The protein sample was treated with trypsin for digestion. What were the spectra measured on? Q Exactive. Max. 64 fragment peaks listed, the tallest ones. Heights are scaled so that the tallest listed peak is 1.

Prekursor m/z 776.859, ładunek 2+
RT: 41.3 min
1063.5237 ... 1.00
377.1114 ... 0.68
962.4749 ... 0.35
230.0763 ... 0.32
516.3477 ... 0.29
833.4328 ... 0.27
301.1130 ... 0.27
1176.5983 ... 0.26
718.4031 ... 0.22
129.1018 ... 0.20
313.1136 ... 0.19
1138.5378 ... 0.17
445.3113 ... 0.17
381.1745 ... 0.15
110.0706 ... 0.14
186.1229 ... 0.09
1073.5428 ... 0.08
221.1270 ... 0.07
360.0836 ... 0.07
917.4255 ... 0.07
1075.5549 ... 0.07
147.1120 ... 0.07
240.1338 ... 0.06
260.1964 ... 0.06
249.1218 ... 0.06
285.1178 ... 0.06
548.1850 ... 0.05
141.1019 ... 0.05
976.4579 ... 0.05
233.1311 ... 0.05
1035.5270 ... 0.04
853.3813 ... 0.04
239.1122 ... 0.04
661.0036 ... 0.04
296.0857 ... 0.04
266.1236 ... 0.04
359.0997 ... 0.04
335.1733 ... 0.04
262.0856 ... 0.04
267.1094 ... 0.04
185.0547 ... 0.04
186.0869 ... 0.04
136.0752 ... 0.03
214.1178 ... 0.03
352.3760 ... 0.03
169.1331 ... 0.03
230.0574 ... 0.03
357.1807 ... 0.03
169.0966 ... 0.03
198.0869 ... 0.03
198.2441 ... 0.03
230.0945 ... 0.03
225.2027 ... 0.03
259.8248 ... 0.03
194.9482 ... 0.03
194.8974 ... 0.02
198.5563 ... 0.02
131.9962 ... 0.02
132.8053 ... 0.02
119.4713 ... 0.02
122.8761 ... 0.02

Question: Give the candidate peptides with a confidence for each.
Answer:
  DNM[+15.9949]ITEDSDAK[+57.0215]LK (0.90)

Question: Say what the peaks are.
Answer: 147.1120 is y1, 260.1964 is y2, 445.3113 is y3, 516.3477 is y4, 718.4031 is y6, 833.4328 is y7, 962.4749 is y8, 1063.5237 is y9, 1176.5983 is y10, 230.0763 is b2, 377.1114 is b3, 129.1018 is y1-H2O, 313.1136 is b3-CH4SO, 359.0997 is b3-H2O, 360.0836 is b3-NH3, 262.0856 is internal-NM[+15.9949]